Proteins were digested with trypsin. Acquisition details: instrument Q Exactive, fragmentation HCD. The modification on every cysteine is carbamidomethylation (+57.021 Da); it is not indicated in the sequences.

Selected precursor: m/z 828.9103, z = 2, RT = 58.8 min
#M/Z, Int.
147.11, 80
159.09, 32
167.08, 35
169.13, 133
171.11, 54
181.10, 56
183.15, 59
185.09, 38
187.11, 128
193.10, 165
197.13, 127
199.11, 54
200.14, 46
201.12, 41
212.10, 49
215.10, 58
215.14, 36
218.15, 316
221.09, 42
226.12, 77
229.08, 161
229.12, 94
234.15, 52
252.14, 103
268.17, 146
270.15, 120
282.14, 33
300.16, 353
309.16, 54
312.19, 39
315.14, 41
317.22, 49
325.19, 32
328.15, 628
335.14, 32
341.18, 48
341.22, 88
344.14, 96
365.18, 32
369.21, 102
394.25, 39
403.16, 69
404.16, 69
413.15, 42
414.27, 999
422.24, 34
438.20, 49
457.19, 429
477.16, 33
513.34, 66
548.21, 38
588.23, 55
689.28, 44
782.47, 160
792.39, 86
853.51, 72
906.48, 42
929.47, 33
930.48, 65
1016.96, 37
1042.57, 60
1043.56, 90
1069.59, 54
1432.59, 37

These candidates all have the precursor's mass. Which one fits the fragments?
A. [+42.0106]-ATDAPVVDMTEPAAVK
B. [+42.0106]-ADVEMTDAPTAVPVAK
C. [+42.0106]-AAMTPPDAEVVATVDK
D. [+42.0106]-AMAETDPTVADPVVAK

Choice B, [+42.0106]-ADVEMTDAPTAVPVAK.

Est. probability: 99%
Fragment assignments:
147.11,y1+
169.13,internal-VP-CO
171.11,internal-AV
181.10,internal-PT-H2O
187.11,internal-DV-CO
197.13,internal-VP
199.11,internal-PT
200.14,y2-H2O+
201.12,y2-NH3+
215.10,internal-DV
218.15,y2+
229.08,b2+
229.12,internal-VE
252.14,internal-APT-H2O
268.17,internal-AVP
270.15,internal-APT
300.16,a3+
317.22,y3+
328.15,b3+
341.18,internal-APTA
344.14,internal-DVE
369.21,internal-PTAV
414.27,y4+
457.19,b4+
477.16,internal-EMTD
513.34,y5+
588.23,b5+
689.28,b6+
782.47,y8+
853.51,y9+
1069.59,y11+